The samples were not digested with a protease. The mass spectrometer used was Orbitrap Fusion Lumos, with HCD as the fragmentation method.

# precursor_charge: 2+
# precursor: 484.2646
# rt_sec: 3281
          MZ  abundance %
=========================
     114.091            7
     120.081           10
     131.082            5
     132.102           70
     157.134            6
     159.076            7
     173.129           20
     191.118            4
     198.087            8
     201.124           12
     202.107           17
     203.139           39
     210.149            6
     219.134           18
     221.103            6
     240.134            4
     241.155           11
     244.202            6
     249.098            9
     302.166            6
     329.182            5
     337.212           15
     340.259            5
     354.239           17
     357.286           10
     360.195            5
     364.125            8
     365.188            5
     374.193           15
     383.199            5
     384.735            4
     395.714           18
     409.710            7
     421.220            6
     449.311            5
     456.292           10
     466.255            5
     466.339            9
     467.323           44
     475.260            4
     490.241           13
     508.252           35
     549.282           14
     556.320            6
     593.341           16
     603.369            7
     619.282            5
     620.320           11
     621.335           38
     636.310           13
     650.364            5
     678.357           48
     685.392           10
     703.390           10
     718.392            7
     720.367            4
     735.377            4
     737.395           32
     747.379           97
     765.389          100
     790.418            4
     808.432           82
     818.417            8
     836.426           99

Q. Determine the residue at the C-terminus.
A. Leucine or isoleucine, i.e. L/I.

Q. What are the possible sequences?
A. RTYSLGSAL, 99%

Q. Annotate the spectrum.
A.
- y1-H2O, 114.091
- int(SA-CO), 131.082
- y1, 132.102
- int(SA), 159.076
- int(SL-CO), 173.129
- int(SL), 201.124
- y2, 203.139
- b5-H2O++, 302.166
- y4-H2O, 329.182
- b7-H2O++, 374.193
- b7++, 383.199
- b8-H2O++, 409.710
- b3, 421.220
- p-H2O++, 475.260
- b4-H2O, 490.241
- b4, 508.252
- a5, 593.341
- b5, 621.335
- a6, 650.364
- b6, 678.357
- a7, 737.395
- b7-H2O, 747.379
- b7, 765.389
- a8, 808.432
- b8-H2O, 818.417
- b8, 836.426

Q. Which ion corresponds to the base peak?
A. Identity of m/z 765.389: b7 - the first 7 residues (RTYSLGS), charge 1+.

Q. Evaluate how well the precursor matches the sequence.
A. theoretical_mz=484.2640; error=+1.2 ppm.

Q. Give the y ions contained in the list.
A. y1 and y2.